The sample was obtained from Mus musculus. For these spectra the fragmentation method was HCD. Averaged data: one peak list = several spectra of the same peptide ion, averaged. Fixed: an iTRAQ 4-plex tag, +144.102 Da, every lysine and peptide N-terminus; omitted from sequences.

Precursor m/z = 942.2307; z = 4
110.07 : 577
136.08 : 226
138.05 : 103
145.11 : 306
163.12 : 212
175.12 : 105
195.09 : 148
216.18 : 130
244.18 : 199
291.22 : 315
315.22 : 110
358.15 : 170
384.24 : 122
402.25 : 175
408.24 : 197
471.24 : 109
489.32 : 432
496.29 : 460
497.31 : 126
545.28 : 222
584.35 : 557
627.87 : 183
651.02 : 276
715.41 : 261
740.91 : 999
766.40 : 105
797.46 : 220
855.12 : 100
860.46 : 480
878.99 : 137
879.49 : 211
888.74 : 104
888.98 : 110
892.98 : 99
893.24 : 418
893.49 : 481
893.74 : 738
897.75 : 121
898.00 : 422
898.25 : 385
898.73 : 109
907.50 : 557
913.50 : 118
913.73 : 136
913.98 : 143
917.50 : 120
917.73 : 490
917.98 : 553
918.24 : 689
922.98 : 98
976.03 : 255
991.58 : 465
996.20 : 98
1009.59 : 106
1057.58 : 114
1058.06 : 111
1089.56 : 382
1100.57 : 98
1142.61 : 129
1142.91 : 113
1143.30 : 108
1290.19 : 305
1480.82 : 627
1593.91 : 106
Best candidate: VASLS(+79.97)PART(+79.97)PPASLYHGYLPENGVLRPEPTK
Confidence: 75%
Next best: VAS(+79.97)LSPART(+79.97)PPASLYHGYLPENGVLRPEPTK (confidence 15%)
Taxon: Mus musculus
Identified fragments, assuming the first:
- y1 +K, 291.22
- y3 +PT, 489.32
- y5 +PE, 715.41
- y10^2, 627.87
- y12 +PE, 1480.82
- y12^2, 740.91
- y13 +L, 1593.91
- y13^2, 797.46
- y14^2 +Y, 878.99
- y15^2 +G, 907.50
- y16^2 +H, 976.03
- y16^3, 651.02
- y22^2, 1290.19
- y22^3, 860.46
- b1 +V, 244.18
- b2 +A, 315.22
- b3 +S, 402.25
- b3-H2O, 384.24
- b5-H3PO4, 584.35
- b9-H3PO4, 1089.56
- b9-H3PO4^2, 545.28
- a1, 216.18
- prec-H3PO4^4, 917.73
- internal-HG, 195.09
- internal-YHG, 358.15
- internal-LYHG, 471.24
- internal-LRPE, 496.29
- H immonium, 110.07
- Y immonium, 136.08
- intact tag, 145.11
- y14^2 M+1, 879.49
- prec-H3PO4^4 M+1, 917.98
- prec-H3PO4^4 M+2, 918.24